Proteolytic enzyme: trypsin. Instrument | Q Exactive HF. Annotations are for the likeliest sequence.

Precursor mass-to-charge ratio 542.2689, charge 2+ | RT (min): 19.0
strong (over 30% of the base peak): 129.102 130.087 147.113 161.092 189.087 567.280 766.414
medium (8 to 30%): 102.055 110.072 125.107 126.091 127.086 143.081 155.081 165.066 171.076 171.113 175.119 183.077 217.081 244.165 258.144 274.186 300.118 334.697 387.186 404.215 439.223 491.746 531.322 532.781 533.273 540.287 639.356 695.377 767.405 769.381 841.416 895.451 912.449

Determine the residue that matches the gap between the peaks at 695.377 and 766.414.
For a gap of 71.037, the match is alanine (A), with residue mass 71.037.

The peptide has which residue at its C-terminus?
The residue is lysine (K).

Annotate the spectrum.
129.102: y1-H2O | 161.092: a2 | 567.280: y4 | 189.087: b2 | 766.414: y6 | 147.113: y1 | 130.087: y1-NH3 | 695.377: y5 | 895.451: y7 | 300.118: b3-H2O | 491.746: y8^2+ | 171.076: b2-H2O | 102.055: imm E | 439.223: y7-H2O^2+ | 258.144: y2-H2O | 387.186: y3-NH3 | 404.215: y3 | 217.081: int(SE)

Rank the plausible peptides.
TSEAKYQEK
Certainty: almost certain

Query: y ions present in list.
y1, y3, y4, y5, y6, y7 and y8.